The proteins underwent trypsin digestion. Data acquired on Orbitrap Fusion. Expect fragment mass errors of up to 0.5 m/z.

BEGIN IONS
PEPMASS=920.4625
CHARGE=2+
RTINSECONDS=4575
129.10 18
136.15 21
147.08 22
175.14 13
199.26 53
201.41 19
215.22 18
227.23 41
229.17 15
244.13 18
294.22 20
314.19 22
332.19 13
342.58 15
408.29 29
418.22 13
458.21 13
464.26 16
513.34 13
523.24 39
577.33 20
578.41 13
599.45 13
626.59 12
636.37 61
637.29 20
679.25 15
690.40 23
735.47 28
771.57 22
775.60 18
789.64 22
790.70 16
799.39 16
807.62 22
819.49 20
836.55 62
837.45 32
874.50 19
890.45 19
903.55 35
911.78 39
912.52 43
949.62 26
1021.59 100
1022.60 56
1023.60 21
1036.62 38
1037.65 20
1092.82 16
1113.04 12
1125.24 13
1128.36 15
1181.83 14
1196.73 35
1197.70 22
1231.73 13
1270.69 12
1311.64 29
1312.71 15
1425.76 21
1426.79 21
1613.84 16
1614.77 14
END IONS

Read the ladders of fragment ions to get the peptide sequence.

The precursor, m/z 920.4625 with charge state 2+, has neutral mass 1838.910 Da.

y ions: C-terminus first, starting mass water plus a proton (19.018):
y1 147.08: +128.06 = K/Q
y2 294.22: +147.14 = F
y3 408.29: +114.07 = N
y4 523.24: +114.95 = D
y5 636.37: +113.13 = L/I
y6 735.47: +99.10 = V
y7 836.55: +101.08 = T
y8 949.62: +113.07 = L/I
y9 1036.62: +87.00 = S
y10 1196.73: +160.11 = C(+57.02)
y11 1311.64: +114.91 = D
y12 1425.76: +114.12 = N
y14 1613.84: +188.08 = possibly G + M, or S + T (order not shown)
Intact peptide (MH+) less the final y ion: 226.08 = possibly E + P, or L/I + L/I (order not shown)

The b ladder begins at 1.007 (a proton) and is read from the N-terminus:
b2 227.23: +226.22 = possibly E + P, or L/I + L/I (order not shown)
b3 314.19: +86.96 = S

Joining the ladders at b 314.19 and y 1425.76: 100.97 = T

That gives [226.22 Da]STNDC(cam)SLTVLDNF(K/Q); these steps do not settle the rest. L stands for leucine or isoleucine, which have the same mass.

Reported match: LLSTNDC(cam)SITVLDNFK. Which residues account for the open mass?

226.22 Da is LL, whose residues add up to 226.168.
The peptide's calculated mass is 1838.908 Da.

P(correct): 0.99
Fragment matches: 147.08 -> y1, 294.22 -> y2, 408.29 -> y3, 523.24 -> y4, 636.37 -> y5, 735.47 -> y6, 836.55 -> y7, 949.62 -> y8, 1036.62 -> y9, 1196.73 -> y10, 1311.64 -> y11, 1425.76 -> y12, 1613.84 -> y14, 807.62 -> y14²⁺, 227.23 -> b2, 314.19 -> b3, 129.10 -> y1-H2O, 819.49 -> y7-NH3, 874.50 -> b8-NH3, 199.26 -> a2, 911.78 -> precursor-H2O²⁺, 637.29 -> y5 iso1, 837.45 -> y7 iso1, 1037.65 -> y9 iso1, 1197.70 -> y10 iso1, 1312.71 -> y11 iso1, 1426.79 -> y12 iso1, 1614.77 -> y14 iso1